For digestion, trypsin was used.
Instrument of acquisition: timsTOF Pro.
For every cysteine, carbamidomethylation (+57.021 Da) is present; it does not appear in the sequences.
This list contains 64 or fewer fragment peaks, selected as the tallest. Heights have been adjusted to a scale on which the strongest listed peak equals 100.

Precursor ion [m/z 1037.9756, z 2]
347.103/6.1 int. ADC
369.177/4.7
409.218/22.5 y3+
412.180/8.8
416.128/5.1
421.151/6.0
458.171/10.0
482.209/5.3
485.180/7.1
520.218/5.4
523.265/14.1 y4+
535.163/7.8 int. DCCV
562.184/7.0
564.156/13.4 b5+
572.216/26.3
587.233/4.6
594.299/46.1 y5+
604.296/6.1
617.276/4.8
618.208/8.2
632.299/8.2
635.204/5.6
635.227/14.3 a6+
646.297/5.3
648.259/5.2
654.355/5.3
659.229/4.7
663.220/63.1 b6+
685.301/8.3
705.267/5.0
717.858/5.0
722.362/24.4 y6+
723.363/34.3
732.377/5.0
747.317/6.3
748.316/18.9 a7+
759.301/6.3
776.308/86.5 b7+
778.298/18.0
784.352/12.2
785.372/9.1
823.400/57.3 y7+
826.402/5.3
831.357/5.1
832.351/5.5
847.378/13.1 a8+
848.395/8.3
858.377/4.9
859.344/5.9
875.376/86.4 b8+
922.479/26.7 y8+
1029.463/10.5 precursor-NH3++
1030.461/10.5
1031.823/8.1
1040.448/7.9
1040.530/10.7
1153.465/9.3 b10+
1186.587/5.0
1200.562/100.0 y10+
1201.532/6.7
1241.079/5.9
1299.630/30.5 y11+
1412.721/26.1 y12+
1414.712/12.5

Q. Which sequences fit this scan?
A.
- GADCCVLVYDVTQANSFR [0.99]

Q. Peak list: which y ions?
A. y3, y4, y5, y6, y7, y8, y10, y11 and y12.

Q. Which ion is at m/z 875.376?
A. m/z 875.376 is b8+: the first 8 residues (GADCCVLV), charge 1+.

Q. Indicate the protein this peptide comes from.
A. Groucho/TLE N-terminal Q-rich domain-containing protein (EDS130_LOCUS3167, A0A813QKM1, Adineta ricciae), residues 890 to 907 (shared; other genes: 2).